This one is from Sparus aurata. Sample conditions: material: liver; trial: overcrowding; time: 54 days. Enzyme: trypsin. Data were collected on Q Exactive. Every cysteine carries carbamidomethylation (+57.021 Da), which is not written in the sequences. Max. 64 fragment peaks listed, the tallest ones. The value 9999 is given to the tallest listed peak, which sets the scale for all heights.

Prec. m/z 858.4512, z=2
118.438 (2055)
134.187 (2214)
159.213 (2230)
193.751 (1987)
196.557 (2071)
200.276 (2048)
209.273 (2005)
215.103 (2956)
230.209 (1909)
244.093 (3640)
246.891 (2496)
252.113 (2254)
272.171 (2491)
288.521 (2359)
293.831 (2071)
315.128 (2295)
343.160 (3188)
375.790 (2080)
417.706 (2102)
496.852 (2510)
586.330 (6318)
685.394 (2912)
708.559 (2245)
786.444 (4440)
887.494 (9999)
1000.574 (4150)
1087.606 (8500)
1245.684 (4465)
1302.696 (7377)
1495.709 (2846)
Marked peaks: 272.171 y2 | 586.330 y5 | 685.394 y6 | 786.444 y7 | 887.494 y8 | 1000.574 y9 | 1087.606 y10 | 1245.684 y12 | 1302.696 y13 | 215.103 b2 | 343.160 b3 | 244.093 internal-DQ | 315.128 internal-DQA
Candidate sequences:
- VDQAGSASITTVLSNPR (high, 99%)
Modified residues: none; Chemical formula: C71H122N22O27; Calculated mass: 1714.8850 Da; Mass error: +1.7 ppm; Share of listed intensity explained: 63%; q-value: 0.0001; Source protein: N-acyl-aromatic-L-amino acid amidohydrolase (LOC115583304, A0A671TVW0); Position in protein: 37-53; Organism: Sparus aurata